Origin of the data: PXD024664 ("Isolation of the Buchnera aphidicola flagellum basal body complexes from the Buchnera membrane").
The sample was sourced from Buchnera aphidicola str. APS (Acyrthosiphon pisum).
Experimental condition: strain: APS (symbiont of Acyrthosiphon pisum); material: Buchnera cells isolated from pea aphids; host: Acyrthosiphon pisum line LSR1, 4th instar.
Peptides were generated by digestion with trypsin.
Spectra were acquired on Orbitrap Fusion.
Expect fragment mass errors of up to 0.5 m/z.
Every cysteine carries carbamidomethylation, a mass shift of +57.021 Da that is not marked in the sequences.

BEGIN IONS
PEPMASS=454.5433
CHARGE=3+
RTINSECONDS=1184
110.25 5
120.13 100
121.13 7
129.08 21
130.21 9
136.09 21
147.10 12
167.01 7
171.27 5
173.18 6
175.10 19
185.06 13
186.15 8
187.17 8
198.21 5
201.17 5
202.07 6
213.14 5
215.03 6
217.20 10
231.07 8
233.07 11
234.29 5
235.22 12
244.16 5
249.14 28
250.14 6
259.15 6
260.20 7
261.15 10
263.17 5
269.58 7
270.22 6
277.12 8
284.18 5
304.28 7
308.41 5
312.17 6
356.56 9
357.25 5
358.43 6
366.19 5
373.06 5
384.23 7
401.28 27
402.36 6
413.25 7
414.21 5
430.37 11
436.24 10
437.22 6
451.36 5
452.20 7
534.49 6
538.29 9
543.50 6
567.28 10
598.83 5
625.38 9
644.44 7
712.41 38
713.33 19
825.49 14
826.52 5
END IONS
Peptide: FEEMISSHPER (confidence 99%)
Modified residues: none
Formula: C58H88N16O20S
Monoisotopic mass: 1360.6082 Da
Share of listed intensity explained: 47%
Bond coverage: 7 of 10
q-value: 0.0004
Protein match: Large ribosomal subunit protein uL13 (rplM, P57471)
Position in protein: 89-99
Observed mass: 1360.608 Da
Residues whose order the peaks leave open: F1-E2, E3-M4, P9-E10
Annotated peaks:
120.13,imm. F
712.41,y_6
249.14,a_2
401.28,y_3
175.10,y_1
713.33,y_6 isotope
825.49,y_7
538.29,y_4
625.38,y_5
356.56,y_6 2+ or y_9-H2O 3+
277.12,b_2
384.23,y_3-NH3
259.15,b_2-H2O
402.36,y_3 isotope
543.50,y_9 2+
110.25,imm. H
201.17,y_3 2+
826.52,y_7 isotope